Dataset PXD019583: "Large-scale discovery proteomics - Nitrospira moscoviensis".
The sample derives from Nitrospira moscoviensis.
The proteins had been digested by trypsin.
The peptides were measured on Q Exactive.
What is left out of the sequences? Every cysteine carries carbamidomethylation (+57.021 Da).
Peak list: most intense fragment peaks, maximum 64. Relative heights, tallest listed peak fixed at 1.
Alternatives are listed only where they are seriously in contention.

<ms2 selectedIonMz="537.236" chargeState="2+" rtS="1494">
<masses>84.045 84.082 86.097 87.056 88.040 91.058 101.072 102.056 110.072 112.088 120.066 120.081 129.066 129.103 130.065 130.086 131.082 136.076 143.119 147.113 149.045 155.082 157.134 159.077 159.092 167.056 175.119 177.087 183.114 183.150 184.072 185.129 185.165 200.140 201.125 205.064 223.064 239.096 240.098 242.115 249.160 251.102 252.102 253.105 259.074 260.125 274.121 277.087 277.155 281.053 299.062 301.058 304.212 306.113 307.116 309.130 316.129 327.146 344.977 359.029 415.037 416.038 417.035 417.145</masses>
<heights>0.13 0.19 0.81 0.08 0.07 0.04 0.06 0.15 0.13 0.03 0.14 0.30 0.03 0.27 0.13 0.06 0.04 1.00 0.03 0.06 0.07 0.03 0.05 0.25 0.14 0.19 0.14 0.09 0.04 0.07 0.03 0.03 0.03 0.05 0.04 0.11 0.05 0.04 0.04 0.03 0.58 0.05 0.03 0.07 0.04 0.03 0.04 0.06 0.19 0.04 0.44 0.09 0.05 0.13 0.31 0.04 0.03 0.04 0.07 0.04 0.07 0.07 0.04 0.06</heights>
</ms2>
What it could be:
#1 YLASWEM[+15.9949]GT (0.90)
Chemical formula: C48H68N10O16S | Monoisotopic mass: 1072.4535 Da | Share of listed intensity explained: 51% | Bond coverage: 3 of 8 | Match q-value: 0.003 | Species: Nitrospira moscoviensis | Precursor neutral mass: 1072.457 Da | Order not fixed by the main ion series: Y1-L2, A3-M7
Annotation:
* 84.045 = imm. E-18
* 86.097 = imm. L/I
* 102.056 = y1-18
* 120.066 = y1
* 136.076 = imm. Y
* 157.134 = internal LA-28
* 159.077 = y2-18
* 159.092 = imm. W
* 177.087 = y2
* 185.129 = internal LA
* 205.064 = internal M[+15.9949]G
* 249.160 = a2
* 259.074 = internal EM[+15.9949]-18
* 260.125 = y3-64
* 274.121 = internal SW
* 277.087 = internal EM[+15.9949]
* 277.155 = b2
* 306.113 = y3-18
* 316.129 = internal WE